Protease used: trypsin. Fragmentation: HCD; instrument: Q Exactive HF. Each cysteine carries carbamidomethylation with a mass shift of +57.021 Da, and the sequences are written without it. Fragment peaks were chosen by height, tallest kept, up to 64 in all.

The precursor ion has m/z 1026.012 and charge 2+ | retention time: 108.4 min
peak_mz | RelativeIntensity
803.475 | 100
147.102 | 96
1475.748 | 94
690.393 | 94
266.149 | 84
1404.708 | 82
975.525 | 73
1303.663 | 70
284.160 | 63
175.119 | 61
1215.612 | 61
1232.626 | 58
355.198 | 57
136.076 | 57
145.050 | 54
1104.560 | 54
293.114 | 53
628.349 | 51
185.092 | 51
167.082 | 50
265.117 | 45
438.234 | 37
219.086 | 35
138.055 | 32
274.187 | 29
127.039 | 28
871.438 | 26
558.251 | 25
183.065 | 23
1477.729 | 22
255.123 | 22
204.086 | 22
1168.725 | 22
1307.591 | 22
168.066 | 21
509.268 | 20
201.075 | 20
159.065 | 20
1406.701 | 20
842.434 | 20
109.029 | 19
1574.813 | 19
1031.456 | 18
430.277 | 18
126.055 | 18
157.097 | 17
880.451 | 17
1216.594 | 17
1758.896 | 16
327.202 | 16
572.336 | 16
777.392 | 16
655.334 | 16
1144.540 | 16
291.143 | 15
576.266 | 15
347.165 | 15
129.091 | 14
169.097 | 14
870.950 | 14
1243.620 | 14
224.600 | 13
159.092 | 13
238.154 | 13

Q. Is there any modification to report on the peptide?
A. No modifications to list.

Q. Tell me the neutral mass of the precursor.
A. In daltons, 2050.009, from (m/z − 1.00728) × 2.

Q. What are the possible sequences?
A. YEPSVATAQEGDLPYGVVR (prob. 99%)

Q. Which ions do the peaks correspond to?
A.
y7 803.48
y14 1475.75
y6 690.39
int PSV-H2O 266.15
y13 1404.71
y9 975.53
y12 1303.66
int PSV 284.16
y1 175.12
y11 1232.63
int PSVA 355.20
immonium Y 136.08
y10 1104.56
b2 293.11
int PS 185.09
int PS-H2O 167.08
a2 265.12
y2 274.19
y17-NH3(2+) 871.44
b5-H2O 558.25
y15 1574.81
y4 430.28
int GV 157.10
y17 1758.90
b5 576.27
y17-H2O(2+) 870.95

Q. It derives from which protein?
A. Uncharacterized protein (CHLRE_12g555950v5, A0A2K3D5V4), residues 931 to 949.

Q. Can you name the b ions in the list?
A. b2 and b5.

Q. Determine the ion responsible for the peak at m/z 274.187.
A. m/z 274.187 is labelled y2, which refers to the last 2 residues (VR), charge 1+.